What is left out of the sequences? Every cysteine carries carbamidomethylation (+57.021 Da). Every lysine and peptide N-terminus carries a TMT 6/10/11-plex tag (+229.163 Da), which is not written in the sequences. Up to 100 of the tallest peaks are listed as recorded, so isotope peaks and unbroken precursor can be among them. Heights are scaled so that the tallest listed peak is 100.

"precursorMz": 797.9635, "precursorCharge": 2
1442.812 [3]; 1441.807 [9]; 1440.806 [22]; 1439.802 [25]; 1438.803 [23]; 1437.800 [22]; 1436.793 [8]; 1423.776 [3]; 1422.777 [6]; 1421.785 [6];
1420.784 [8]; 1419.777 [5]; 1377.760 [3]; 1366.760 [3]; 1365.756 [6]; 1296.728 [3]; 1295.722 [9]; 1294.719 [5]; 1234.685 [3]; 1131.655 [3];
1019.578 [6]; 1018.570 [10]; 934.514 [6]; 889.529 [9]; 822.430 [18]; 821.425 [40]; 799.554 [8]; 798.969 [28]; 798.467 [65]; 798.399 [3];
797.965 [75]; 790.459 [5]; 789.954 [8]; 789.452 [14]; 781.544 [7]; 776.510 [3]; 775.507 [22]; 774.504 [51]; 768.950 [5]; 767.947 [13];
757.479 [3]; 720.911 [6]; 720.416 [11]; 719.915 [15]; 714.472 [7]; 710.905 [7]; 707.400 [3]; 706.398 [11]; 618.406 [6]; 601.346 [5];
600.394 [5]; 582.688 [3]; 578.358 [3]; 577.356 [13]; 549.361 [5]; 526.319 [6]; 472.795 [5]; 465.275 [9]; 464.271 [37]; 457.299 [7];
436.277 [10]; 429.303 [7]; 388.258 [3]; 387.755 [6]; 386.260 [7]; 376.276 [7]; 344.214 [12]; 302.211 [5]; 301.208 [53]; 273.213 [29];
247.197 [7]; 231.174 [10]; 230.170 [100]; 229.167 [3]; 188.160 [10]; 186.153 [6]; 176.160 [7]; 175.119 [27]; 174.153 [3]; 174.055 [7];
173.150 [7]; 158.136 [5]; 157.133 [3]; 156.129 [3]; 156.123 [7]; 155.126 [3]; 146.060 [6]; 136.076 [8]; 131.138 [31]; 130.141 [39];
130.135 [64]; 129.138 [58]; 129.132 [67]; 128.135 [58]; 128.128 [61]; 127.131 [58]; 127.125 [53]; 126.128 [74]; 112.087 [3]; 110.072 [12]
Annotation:
- 175.119: y1
- 774.504: y4
- 387.755: y4 2+
- 889.529: y5
- 1018.570: y6
- 1131.655: y7
- 1294.719: y8
- 301.208: b1
- 464.271: b2
- 577.356: b3
- 706.398: b4
- 821.425: b5
- 934.514: b6
- 710.905: b8 2+
- 757.479: y4-NH3
- 273.213: a1
- 436.277: a2
- 549.361: a3
- 789.452: precursor-NH3 2+
- 797.965: precursor 2+
- 600.394: LKE internal
- 112.087: R-NH3 immonium
- 136.076: Y immonium
- 230.170: whole tag
- 126.128: tag reporter
- 127.125: tag reporter
- 127.131: tag reporter
- 128.128: tag reporter
- 128.135: tag reporter
- 129.132: tag reporter
- 129.138: tag reporter
- 130.135: tag reporter
- 130.141: tag reporter
- 131.138: tag reporter
- 231.174: whole tag iso1
- 302.211: b1 iso1
- 388.258: y4 2+ iso1
- 465.275: b2 iso1
- 578.358: b3 iso1
- 707.400: b4 iso1
- 775.507: y4 iso1
- 776.510: y4 iso2
- 789.954: precursor-NH3 2+ iso1
- 790.459: precursor-NH3 2+ iso2
- 798.467: precursor 2+ iso1
- 798.969: precursor 2+ iso2
- 822.430: b5 iso1
- 1019.578: y6 iso1
Best hit: AYIEDLKER [very strong]
Mods: only the fixed ones
Molecular formula: C66[13C]8H121N15[15N]2O21
Precursor error: -0.5 ppm
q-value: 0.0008
Observed mass: 1593.912 Da

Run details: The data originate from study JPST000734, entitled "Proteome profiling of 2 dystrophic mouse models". Origin (species): Mus musculus. Experimental condition: strain: C57BL/6 background; material: tibialis anterior muscle; health: mixed: healthy and Duchenne muscular dystrophy models; time: 16 weeks of age; multiplexed genotypes: wild type, mdx, mdx52 (3 mice each); fraction: IEF fraction 64. Peptides were produced with trypsin as the protease. The spectra come from Q Exactive, and fragmentation was by HCD.